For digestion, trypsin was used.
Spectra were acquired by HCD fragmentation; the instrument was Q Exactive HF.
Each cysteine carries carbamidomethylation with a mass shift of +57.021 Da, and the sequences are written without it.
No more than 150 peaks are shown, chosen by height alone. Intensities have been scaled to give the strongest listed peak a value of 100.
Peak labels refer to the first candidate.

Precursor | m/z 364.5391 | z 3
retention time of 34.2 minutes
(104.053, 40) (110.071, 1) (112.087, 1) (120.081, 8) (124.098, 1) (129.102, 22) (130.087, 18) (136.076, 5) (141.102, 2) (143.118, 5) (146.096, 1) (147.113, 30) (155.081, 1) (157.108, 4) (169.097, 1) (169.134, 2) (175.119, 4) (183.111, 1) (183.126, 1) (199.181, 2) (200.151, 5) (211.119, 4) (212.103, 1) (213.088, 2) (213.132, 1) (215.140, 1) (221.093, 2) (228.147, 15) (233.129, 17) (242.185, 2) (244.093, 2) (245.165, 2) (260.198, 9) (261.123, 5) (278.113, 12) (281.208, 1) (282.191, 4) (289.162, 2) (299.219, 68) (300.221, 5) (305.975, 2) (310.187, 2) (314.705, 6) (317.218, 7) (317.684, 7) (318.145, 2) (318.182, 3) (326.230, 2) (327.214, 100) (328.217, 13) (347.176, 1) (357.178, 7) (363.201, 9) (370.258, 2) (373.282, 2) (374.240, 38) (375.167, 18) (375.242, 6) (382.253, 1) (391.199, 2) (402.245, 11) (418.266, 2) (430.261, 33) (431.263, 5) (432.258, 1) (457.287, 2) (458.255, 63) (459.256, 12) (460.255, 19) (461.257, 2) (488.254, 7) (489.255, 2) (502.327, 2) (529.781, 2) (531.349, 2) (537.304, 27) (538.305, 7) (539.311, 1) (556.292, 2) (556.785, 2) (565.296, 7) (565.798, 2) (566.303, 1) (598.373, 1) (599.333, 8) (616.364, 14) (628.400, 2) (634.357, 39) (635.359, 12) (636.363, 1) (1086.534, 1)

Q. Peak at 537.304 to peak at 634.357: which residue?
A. The spacing of 97.053 matches proline (P), whose residue mass is 97.053.

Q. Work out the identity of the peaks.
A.
ion	m/z
immonium M	104.05
immonium R-NH3	112.09
y1-H2O	129.10
y1-NH3	130.09
immonium Y	136.08
y1	147.11
a2	200.15
b2-NH3	211.12
YG internal	221.09
b2	228.15
PY-CO internal	233.13
y2-H2O	242.19
y2	260.20
PY internal	261.12
YGG internal	278.11
a3	299.22
a3 M+1	300.22
b3-NH3	310.19
y3	317.22
y6 2+	317.68
PYG internal	318.15
b3	327.21
b3 M+1	328.22
y4	374.24
PYGG internal	375.17
y4 M+1	375.24
YGGI internal	391.20
a4	430.26
a4 M+1	431.26
b4	458.26
b4 M+1	459.26
PYGGI internal	488.25
PYGGI internal M+1	489.26
y5	537.30
y5 M+1	538.31
y5 M+2	539.31
y6	634.36
y6 M+1	635.36
y6 M+2	636.36

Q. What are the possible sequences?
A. RAVMPYGGIK
Estimated probability: 99%

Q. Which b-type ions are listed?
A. b2, b3 and b4.

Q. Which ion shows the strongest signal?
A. m/z: 327.214 | Ion: b3 | Description: the first 3 residues (RAV), charge 1+